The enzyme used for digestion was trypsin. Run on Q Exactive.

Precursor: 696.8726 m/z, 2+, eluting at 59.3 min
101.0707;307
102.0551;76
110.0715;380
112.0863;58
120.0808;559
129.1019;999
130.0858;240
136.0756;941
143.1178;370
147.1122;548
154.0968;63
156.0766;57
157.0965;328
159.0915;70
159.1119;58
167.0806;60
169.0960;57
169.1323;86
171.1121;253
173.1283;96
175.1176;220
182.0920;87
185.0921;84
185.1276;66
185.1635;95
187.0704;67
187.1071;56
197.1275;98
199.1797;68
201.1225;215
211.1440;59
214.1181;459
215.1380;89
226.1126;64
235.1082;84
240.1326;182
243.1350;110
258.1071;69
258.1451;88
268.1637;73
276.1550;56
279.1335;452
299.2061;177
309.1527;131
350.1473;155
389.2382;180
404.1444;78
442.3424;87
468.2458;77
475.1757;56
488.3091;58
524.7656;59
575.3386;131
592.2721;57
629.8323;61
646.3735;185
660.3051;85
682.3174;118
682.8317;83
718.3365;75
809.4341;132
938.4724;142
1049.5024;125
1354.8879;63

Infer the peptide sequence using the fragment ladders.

In neutral form, the 2+ precursor at m/z 696.8726 has a mass of 1391.731 Da.

y ions read from the C-terminal end; the starting point is water plus a proton (19.018):
y1 147.1122: +128.0944 = K
y2 276.1550: +129.0428 = E
y3 389.2382: +113.0832 = L/I
y4 488.3091: +99.0709 = V
y5 575.3386: +87.0295 = S
y6 646.3735: +71.0349 = A
y7 809.4341: +163.0606 = Y
y8 938.4724: +129.0383 = E
Delta mass, final y ion to intact peptide (MH+): 454.27 = an unread stretch

In the b series, reading runs from the N-terminus and begins at a proton (1.007):
b? 157.0965: +156.0892 = tentatively R, or G + V, order unknown
b? 214.1181: +57.0216 = G

Given the precursor mass, the b ion at 214.1181 and the y ion at 938.4724 break bonds that are 241.15 apart: tentatively L/I + Q, order unknown

So far the sequence reads <156.0892>G<241.15>EYASVLEK, with masses in place of the unread parts. Any L could be I.

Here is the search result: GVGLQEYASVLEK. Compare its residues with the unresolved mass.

Gap 156.0892 -> GV (156.090)
Gap 241.15 -> LQ (241.143)
Peptide mass: 1391.730 Da (calculated).

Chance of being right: 0.99
Identified fragments: y1 at 147.11, y2 at 276.16, y3 at 389.24, y4 at 488.31, y5 at 575.34, y6 at 646.37, y7 at 809.43, y8 at 938.47, b2 at 157.10, b3 at 214.12, y1-NH3 at 130.09, y2-H2O at 258.15, y9-NH3 at 1049.50, y9-H2O++ at 524.77, a2 at 129.10, int GL-CO at 143.12, int SV-CO at 159.11, int SV-H2O at 169.10, int GL at 171.11, int SV at 187.11, int LE-CO at 215.14, int YA at 235.11, int LE at 243.14, int QE at 258.11, immonium Q at 101.07, immonium E at 102.06, immonium Y at 136.08